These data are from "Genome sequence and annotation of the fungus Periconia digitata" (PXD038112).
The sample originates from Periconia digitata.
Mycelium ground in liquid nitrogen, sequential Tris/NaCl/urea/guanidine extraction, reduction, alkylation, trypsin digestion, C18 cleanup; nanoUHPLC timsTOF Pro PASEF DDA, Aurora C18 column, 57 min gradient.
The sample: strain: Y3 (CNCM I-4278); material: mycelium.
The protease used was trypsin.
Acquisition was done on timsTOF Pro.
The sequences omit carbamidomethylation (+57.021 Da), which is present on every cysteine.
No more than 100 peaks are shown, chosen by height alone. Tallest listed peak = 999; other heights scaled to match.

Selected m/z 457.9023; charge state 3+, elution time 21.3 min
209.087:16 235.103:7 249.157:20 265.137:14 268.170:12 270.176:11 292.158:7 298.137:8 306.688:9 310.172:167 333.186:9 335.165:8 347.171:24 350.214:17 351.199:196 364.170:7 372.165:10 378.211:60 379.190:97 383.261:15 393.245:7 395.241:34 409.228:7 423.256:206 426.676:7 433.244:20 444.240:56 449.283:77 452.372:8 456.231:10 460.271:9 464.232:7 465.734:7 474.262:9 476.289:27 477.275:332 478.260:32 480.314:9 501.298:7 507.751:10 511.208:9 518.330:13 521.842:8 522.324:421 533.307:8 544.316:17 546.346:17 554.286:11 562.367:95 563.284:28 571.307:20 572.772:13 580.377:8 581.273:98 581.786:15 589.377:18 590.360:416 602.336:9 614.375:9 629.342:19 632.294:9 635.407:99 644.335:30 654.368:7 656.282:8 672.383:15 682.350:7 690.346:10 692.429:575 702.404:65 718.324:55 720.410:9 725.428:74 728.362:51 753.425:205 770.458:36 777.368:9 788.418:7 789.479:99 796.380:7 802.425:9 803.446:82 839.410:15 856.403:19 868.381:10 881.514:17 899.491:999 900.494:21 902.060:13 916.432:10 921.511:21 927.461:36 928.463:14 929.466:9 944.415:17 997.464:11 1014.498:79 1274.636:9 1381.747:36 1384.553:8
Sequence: PIFSAQFHPEAK
Certainty: 65%
Neutral mass: 1370.685 Da
Peaks accounted for: 444.240 y4, 728.362 y6, 927.461 y8, 464.232 y8++, 1014.498 y9, 507.751 y9++, 581.273 y10++, 1274.636 y11, 644.335 b6, 563.284 y5-H2O, 839.410 y7-NH3, 997.464 y9-NH3, 572.772 y10-NH3++, 928.463 y8 iso1, 929.466 y8 iso2